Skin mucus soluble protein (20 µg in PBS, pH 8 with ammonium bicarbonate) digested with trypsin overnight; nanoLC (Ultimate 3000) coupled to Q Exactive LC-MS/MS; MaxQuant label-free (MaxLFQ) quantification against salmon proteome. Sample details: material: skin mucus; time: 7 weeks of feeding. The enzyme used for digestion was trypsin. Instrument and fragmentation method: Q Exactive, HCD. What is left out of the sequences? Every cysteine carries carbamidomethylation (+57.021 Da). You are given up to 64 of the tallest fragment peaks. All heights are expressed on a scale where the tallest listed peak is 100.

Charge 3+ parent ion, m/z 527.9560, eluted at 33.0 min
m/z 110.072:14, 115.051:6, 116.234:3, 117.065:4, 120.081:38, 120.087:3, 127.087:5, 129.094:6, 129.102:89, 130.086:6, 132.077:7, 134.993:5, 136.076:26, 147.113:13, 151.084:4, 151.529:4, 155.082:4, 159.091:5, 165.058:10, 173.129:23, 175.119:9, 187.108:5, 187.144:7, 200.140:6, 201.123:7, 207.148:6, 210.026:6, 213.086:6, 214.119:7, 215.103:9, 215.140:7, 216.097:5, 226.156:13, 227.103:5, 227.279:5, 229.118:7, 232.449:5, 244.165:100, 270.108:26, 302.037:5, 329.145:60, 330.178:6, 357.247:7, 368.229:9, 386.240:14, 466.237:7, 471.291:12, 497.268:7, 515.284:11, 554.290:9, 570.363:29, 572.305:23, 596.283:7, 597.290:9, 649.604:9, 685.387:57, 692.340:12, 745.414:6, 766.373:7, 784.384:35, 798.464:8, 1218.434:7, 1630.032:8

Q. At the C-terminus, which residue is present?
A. K, lysine.

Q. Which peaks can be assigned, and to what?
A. 147.113 -> y1, 244.165 -> y2, 357.247 -> y3, 471.291 -> y4, 570.363 -> y5, 685.387 -> y6, 798.464 -> y7, 386.240 -> b4, 515.284 -> b5, 572.305 -> b6, 784.384 -> b8, 129.102 -> y1-H2O, 130.086 -> y1-NH3, 226.156 -> y2-H2O, 368.229 -> b4-H2O, 497.268 -> b5-H2O, 554.290 -> b6-H2O, 766.373 -> b8-H2O, 117.065 -> a2, 270.108 -> int GPD, 329.145 -> int DVN

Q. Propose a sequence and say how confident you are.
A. GSKLEGPDIDVNLPK [firm, 99%]